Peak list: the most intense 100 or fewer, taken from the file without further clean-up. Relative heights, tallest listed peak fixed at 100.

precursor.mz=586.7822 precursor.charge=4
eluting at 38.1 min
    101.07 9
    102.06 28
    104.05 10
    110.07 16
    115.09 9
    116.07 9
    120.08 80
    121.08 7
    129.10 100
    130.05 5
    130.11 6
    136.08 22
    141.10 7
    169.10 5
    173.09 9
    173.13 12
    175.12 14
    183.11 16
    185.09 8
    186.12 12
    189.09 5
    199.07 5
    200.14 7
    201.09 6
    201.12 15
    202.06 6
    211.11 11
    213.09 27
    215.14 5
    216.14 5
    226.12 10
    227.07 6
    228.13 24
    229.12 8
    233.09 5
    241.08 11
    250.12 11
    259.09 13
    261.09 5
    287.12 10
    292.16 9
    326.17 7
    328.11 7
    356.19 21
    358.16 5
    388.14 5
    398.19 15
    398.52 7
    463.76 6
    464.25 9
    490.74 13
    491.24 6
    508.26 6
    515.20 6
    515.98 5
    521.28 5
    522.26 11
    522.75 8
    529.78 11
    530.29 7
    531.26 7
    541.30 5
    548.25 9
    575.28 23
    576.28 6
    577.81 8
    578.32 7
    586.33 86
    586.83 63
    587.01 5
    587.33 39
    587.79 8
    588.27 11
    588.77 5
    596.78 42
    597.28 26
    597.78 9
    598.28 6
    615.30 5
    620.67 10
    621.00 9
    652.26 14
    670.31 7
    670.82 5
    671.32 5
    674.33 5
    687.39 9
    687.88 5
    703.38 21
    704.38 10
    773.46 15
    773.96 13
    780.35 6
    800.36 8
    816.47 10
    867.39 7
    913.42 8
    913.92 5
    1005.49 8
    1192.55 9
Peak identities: 102.06: imm E, 104.05: imm M, 110.07: imm H, 120.08: imm F, 121.08: imm F M+1, 136.08: imm Y, 200.14: a2, 211.11: b2-NH3, 228.13: b2, 287.12: y2, 326.17: internal PDL, 358.16: internal VEE, 388.14: internal EEE, 398.19: y10(3+), 398.52: y10(3+) M+1, 490.74: y8(2+), 491.24: y8(2+) M+1, 515.20: y4, 541.30: internal PDLSK, 548.25: y9(2+), 596.78: y10(2+), 597.28: y10(2+) M+1, 597.78: y10(2+) M+2, 598.28: y10(2+) M+3, 652.26: y5, 670.31: y11(2+), 670.82: y11(2+) M+1, 671.32: y11(2+) M+2, 780.35: y6, 867.39: y7, 913.42: y15(2+), 913.92: y15(2+) M+1, 1005.49: b8, 1192.55: y10
Assignment: LNYKVEEEFPDLSKHNNHM
ID confidence: firm, 99%
Other contenders: nothing close
Calculated monoisotopic mass: 2343.0954 Da
Intensity explained: 34%
Measured neutral mass: 2343.100 Da
Residues whose order the peaks leave open: L1-N2, Y3-K4, V5-E8, H18-M19

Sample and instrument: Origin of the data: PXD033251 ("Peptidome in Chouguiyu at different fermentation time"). Biological source: Siniperca chuatsi. Sample details: material: fermented fish (Chouguiyu); treatment: spontaneous fermentation; time: 8 days fermentation; extract: peptide extract (0.01 M HCl, ethanol deproteinised). The peptides under study were measured in the absence of a protease digestion step. Precursors were fragmented using HCD; instrument: Q Exactive HF.